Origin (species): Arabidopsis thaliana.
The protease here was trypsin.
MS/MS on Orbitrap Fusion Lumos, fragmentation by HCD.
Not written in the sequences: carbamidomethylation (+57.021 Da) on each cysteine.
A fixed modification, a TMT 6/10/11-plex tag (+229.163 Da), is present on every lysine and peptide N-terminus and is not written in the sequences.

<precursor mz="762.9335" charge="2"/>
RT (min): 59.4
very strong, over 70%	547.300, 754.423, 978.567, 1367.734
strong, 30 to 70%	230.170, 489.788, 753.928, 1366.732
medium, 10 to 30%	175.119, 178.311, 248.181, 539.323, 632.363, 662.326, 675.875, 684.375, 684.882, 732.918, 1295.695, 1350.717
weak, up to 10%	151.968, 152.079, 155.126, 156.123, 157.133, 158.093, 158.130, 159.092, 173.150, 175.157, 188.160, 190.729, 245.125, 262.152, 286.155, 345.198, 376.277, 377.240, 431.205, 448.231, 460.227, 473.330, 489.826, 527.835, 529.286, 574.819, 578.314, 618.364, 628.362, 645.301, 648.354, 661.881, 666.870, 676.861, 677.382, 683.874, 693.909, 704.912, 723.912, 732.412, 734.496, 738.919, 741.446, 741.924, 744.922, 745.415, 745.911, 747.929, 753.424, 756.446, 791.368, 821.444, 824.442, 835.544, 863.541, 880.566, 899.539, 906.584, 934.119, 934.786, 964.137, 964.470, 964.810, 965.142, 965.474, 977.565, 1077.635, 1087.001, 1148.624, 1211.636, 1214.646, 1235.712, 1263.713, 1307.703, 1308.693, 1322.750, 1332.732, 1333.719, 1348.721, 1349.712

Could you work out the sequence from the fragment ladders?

Precursor at m/z 762.9335 and 2+, hence neutral mass 1523.852 Da.

y-ion series, C-terminus onward, starting at 19.018 (water plus a proton):
y1 175.119: +156.101 = R
y2 262.152: +87.033 = S
y3 448.231: +186.079 = W
y4 547.300: +99.069 = V
y5 662.326: +115.026 = D
y6 791.368: +129.042 = E
y7 1148.624: +357.256 = K(+229.16)
Interval from the last y ion to the full peptide (MH+): 376.24 = F with the terminal +229.16

b series (read from the N-terminus; start 1.007, a proton):
b1 377.240: +376.233 = F with the terminal +229.16
b2 734.496: +357.256 = K(+229.16)
b3 863.541: +129.045 = E
b4 978.567: +115.026 = D
b5 1077.635: +99.068 = V
b6 1263.713: +186.078 = W
Remainder from the last b ion to MH+ minus water: 243.14 = possibly R + S (order not shown)

We match the spectrum to FKEDVWSR, calculated mass 1523.850 Da.

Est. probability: 0.99
Fragment annotation:
* 175.119 = y1 +R
* 262.152 = y2 +S
* 448.231 = y3 +W
* 547.300 = y4 +V
* 662.326 = y5 +D
* 791.368 = y6 +E
* 1148.624 = y7 +K
* 574.819 = y7 2+
* 377.240 = b1 +F
* 734.496 = b2 +K
* 863.541 = b3 +E
* 978.567 = b4 +D
* 489.788 = b4 2+
* 1077.635 = b5 +V
* 539.323 = b5 2+
* 1263.713 = b6 +W
* 632.363 = b6 2+
* 675.875 = b7 2+ +S
* 158.093 = y1-NH3
* 245.125 = y2-NH3
* 431.205 = y3-NH3
* 529.286 = y4-H2O
* 645.301 = y5-NH3
* 1332.732 = b7-H2O
* 1333.719 = b7-NH3
* 666.870 = b7-H2O 2+
* 835.544 = a3
* 1235.712 = a6
* 753.928 = precursor-H2O 2+
* 754.423 = precursor-NH3 2+
* 286.155 = internal VW
* 159.092 = imm. W
* 230.170 = intact tag